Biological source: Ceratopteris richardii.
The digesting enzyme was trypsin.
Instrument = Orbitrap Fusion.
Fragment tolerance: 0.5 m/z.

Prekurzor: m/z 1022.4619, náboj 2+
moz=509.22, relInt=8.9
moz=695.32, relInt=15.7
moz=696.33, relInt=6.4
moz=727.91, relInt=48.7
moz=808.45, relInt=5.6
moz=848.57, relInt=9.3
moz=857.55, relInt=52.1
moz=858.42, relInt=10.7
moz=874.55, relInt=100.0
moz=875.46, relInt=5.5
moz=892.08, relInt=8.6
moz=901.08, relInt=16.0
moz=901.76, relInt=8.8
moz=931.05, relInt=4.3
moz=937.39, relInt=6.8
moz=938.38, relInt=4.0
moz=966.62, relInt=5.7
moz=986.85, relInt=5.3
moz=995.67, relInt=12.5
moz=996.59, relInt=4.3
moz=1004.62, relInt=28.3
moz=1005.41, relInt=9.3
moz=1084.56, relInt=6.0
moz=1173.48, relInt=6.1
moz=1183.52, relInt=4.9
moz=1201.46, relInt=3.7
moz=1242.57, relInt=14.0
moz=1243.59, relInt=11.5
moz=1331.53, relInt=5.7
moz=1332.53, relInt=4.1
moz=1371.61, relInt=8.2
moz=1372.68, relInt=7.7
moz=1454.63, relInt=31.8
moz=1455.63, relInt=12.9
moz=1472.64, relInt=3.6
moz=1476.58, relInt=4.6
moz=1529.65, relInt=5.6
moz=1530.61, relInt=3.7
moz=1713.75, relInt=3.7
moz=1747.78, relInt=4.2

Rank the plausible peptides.
ENSPSGTEGTFEIWSSTSK (secure, 99%)

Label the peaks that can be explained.
509.22: y5 | 695.32: y6 | 696.33: y6 iso1 | 727.91: y13-H2O++ | 808.45: y7 | 848.57: y16-H2O++ | 857.55: y16++ | 892.08: y17-H2O++ | 901.08: y17++ | 937.39: y8 | 938.38: y8 iso1 | 1084.56: y9 | 1242.57: y11 | 1243.59: y11 iso1 | 1331.53: b13-H2O | 1371.61: y12 | 1372.68: y12 iso1 | 1454.63: y13-H2O | 1472.64: y13 | 1529.65: y14 | 1530.61: y14 iso1 | 1713.75: y16